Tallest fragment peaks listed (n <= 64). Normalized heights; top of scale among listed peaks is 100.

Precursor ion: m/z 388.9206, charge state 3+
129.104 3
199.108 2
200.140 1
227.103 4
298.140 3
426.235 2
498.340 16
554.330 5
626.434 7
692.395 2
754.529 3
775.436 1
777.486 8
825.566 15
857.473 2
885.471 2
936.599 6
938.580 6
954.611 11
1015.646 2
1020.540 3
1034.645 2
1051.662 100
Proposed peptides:
1. LPEAKKPRLL 0.99
Modifications: none
Molecular formula: C54H97N15O13
Theoretical neutral mass: 1163.7390 Da
Explained intensity: 86%
From protein: Integrator complex subunit 11 (INTS11, Q5TA45)
Position in protein: 470-479
Organism: Homo sapiens
Observed mass: 1163.740 Da
Residues the ladder does not order: P7-L10
Marked peaks:
ion	m/z
y4	498.340
y5	626.434
y6	754.529
y7	825.566
y8	954.611
y9	1051.662
y8-H2O	936.599
b9-H2O	1015.646
int. PE-CO	199.108
int. AK	200.140
int. PE	227.103
int. PEA	298.140
int. PEAK	426.235
int. PEAKK	554.330

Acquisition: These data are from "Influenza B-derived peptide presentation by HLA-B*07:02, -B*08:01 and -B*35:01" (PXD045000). The sample was obtained from Homo sapiens. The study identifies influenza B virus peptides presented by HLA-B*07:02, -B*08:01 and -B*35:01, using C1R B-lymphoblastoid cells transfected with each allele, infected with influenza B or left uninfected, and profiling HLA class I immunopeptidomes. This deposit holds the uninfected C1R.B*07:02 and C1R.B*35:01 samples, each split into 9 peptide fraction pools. Protease treatment was omitted before the peptides were measured. The data come from Q Exactive.